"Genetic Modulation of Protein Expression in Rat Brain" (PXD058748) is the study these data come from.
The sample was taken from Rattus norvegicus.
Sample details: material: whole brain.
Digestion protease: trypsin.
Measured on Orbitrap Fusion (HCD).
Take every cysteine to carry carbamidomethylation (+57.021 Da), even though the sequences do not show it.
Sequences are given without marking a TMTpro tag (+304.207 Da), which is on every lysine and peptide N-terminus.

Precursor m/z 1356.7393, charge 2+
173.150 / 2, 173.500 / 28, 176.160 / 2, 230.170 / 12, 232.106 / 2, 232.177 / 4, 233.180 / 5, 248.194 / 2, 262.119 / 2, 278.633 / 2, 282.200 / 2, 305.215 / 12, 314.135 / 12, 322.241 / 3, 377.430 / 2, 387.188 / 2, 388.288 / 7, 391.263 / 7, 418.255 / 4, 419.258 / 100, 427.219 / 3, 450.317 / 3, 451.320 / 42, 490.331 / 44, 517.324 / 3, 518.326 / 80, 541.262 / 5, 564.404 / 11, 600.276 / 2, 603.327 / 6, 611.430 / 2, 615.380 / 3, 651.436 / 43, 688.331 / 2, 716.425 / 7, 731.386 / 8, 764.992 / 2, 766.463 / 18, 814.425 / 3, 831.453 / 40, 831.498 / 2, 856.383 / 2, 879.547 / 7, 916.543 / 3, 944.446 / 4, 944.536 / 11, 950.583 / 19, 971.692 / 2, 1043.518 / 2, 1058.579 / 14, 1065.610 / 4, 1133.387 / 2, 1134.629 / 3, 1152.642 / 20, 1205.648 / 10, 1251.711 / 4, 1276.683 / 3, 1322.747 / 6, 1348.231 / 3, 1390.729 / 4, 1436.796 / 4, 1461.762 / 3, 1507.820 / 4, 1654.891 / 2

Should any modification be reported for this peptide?
None.

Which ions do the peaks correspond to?
b1 at 419.26, b2 at 518.33, a2 at 490.33, y3 at 651.44, y1 at 451.32, b5 at 831.45, y8 at 1152.64, y6 at 950.58, y4 at 766.46, b7 at 1058.58, tag ion at 305.22, internal PTD at 314.14, y2 at 564.40, b6 at 944.54, b8 at 1205.65, y5 at 879.55, b4 at 716.43, a1 at 391.26, y10 at 1322.75, internal PTDIN at 541.26, y7 at 1065.61, y9 at 1251.71, b10 at 1390.73, y11 at 1436.80, y12 at 1507.82, b5-NH3 at 814.43, b11 at 1461.76, a6 at 916.54, b9 at 1276.68, internal PTDI at 427.22, b3 at 615.38, y8-H2O at 1134.63, precursor-NH3++ at 1348.23, internal PTDINF at 688.33, y13 at 1654.89, internal NF at 262.12, internal SDAL at 387.19

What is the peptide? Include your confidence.
NVPTDINFANAVSDALDSLK
Certainty: confident
Competing matches: nothing close

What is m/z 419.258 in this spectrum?
You are looking at b1 at m/z 419.258, which corresponds to the first residue (N), charge 1+.

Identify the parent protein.
Glycerophosphocholine cholinephosphodiesterase ENPP6 (Enpp6, B0BND0), residues 159 to 178.

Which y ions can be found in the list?
y1, y2, y3, y4, y5, y6, y7, y8, y9, y10, y11, y12 and y13.